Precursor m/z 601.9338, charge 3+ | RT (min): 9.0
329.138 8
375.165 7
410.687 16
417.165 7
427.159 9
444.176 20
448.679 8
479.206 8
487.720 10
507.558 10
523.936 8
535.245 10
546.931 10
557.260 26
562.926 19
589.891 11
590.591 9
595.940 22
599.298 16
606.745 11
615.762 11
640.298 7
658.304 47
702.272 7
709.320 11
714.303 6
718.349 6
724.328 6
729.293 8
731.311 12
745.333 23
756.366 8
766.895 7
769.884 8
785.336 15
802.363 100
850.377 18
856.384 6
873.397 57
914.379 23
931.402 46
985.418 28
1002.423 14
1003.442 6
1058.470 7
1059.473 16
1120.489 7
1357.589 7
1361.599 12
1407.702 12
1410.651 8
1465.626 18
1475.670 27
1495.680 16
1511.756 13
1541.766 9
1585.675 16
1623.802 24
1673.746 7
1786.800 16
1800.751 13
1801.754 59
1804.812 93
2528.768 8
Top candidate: AEQNRM[Oxidation]GQAGSTISNSH, confident, 99%
Monoisotopic mass: 1802.7966 Da
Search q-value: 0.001
Organism: Rattus norvegicus
Precursor neutral mass: 1802.780 Da
Peak identities:
| m/z | ion |
|---|---|
| 329.14 | b3 |
| 427.16 | y4-NH3 |
| 444.18 | y4 |
| 535.25 | y15³⁺ |
| 557.26 | y5 |
| 595.94 | precursor-H2O³⁺ |
| 599.30 | b5 |
| 615.76 | b12-NH3²⁺ |
| 640.30 | y6-H2O |
| 658.30 | y6 |
| 724.33 | b14²⁺ |
| 729.29 | b6-NH3 |
| 745.33 | y7 |
| 785.34 | b7-H2O |
| 802.36 | y8 |
| 856.38 | y9-NH3 |
| 873.40 | y9 |
| 914.38 | b8-NH3 |
| 931.40 | b8 |
| 985.42 | b9-NH3 |
| 1002.42 | b9 |
| 1003.44 | b9 isotope |
| 1058.47 | y11 |
| 1059.47 | b10 |
| 1361.60 | y13 |
| 1475.67 | y14 |
| 1585.68 | y15-H2O |

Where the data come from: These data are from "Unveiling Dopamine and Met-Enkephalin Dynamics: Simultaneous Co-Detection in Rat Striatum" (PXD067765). Source species: Rattus norvegicus. The sample: material: striatal slice releasate; extract: C18 microbead capture. The peptides were measured without protease digestion. For these measurements the instrument was timsTOF Pro 2.